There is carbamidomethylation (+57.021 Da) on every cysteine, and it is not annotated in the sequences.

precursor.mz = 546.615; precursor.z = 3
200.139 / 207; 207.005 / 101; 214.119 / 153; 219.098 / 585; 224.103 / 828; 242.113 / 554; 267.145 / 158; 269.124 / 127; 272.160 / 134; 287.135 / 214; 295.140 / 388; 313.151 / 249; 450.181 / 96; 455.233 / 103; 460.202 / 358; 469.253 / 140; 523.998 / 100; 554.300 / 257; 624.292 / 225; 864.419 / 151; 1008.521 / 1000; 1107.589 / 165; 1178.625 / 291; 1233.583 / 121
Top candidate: KPTCHITVAVAPGSAE
Certainty: 90%
Modifications: only the fixed ones | Molecular formula: C70H116N20O23S | Monoisotopic mass: 1636.8243 Da | Bond coverage: 6 of 15 | From protein: Large ribosomal subunit protein uL22 (rplV, B1XJT4) | Position in protein: 104-119
Assignments:
| m/z | ion |
|---|---|
| 219.098 | y2 |
| 224.103 | int(PGS-H2O) |
| 242.113 | int(PGS) |
| 272.160 | int(TVA) |
| 313.151 | int(APGS) |
| 460.202 | y5 |
| 469.253 | b8++ |
| 554.300 | b10++ |
| 624.292 | b5 |
| 1008.521 | b9 |
| 1107.589 | b10 |
| 1178.625 | b11 |

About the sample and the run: Organisms in this study: Synechococcus sp. and Picosynechococcus sp. PCC 7002. Sample conditions: strain: PCC 7002; material: cells; medium: A+ medium, 37 °C, continuous light; treatment: biotin-phenol 2.5 mM 30 min then H2O2 10 mM 1 min (APEX2 labelling); extract: streptavidin enrichment of biotinylated proteins, on-bead trypsin digest. Cleavage enzyme: trypsin. Mass spectrometer: Q Exactive HF-X. Multiply charged fragments may be listed at their singly charged m/z, since the data were charge-deconvoluted.